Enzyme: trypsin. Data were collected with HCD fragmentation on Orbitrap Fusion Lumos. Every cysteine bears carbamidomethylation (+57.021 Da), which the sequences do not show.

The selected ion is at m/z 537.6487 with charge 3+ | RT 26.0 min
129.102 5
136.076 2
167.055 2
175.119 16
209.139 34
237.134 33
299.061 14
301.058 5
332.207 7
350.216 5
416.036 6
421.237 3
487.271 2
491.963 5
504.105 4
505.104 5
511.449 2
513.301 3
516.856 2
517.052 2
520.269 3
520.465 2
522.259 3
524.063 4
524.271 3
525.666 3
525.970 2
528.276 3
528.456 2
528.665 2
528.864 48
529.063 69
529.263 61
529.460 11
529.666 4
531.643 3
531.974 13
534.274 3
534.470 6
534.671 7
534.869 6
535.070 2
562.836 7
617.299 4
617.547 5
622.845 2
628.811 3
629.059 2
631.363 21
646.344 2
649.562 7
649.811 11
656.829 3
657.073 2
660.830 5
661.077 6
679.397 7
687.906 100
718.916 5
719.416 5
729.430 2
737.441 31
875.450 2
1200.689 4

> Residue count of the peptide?
13 residues in total.

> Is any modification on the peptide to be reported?
No reportable modification.

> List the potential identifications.
HVLHVQLNRPNKR (very high)

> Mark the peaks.
175.119  y1
209.139  a2
237.134  b2
332.207  b3-18
350.216  b3
487.271  b4
491.963  y12^3
513.301  y8^2
531.643  p-18^3
531.974  p-17^3
562.836  y9^2
622.845  y10-17^2
631.363  y10^2
679.397  y11-17^2
687.906  y11^2
718.916  b12^2
719.416  b12^2 M+1
737.441  y12^2